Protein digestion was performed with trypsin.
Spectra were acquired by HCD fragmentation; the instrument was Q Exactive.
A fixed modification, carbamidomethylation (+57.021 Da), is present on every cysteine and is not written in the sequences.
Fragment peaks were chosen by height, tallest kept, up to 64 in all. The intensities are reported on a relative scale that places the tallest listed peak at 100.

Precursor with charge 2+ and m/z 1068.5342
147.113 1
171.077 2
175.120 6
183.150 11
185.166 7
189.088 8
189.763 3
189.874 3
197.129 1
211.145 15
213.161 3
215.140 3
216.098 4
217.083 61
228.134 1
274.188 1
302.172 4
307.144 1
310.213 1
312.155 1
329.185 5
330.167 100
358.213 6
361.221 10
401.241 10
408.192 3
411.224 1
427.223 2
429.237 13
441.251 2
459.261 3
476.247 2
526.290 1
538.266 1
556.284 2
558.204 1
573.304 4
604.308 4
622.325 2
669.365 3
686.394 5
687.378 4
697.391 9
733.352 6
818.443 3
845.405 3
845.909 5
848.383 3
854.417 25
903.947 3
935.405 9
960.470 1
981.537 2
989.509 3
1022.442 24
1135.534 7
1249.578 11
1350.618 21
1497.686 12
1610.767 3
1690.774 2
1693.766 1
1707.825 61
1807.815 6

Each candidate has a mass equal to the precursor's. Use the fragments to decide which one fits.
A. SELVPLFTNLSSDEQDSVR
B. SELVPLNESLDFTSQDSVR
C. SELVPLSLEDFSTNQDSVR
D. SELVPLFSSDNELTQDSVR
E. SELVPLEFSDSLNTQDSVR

A: SELVPLFTNLSSDEQDSVR. Matching the b and y ions to the spectrum gives 21 for A, 14 for B, 14 for C, 16 for D and 14 for E.

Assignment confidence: firm
Annotation: y(1) +R at 175.12; y(2) +V at 274.19; y(3) +S at 361.22; y(4) +D at 476.25; y(5) +Q at 604.31; y(6) +E at 733.35; y(7) +D at 848.38; y(8) +S at 935.41; y(9) +S at 1022.44; y(10) +L at 1135.53; y(11) +N at 1249.58; y(12) +T at 1350.62; y(13) +F at 1497.69; y(14) +L at 1610.77; y(15) +P at 1707.83; y(15)^2 at 854.42; y(16)^2 +V at 903.95; b(2) +SE at 217.08; b(3) +L at 330.17; b(4) +V at 429.24; b(5) +P at 526.29; y(15)-H2O^2 at 845.41; y(15)-NH3^2 at 845.91; b(3)-H2O at 312.16; b(4)-H2O at 411.22; a(2) at 189.09; a(3) at 302.17; a(4) at 401.24; PL-CO internal at 183.15; LV-CO internal at 185.17; VP internal at 197.13; PL internal at 211.15; LV internal at 213.16; TN internal at 216.10; NL internal at 228.13; LVP internal at 310.21; TNL internal at 329.19; PLF internal at 358.21; PLFT internal at 459.26; PLFTN internal at 573.30; PLFTNL internal at 686.39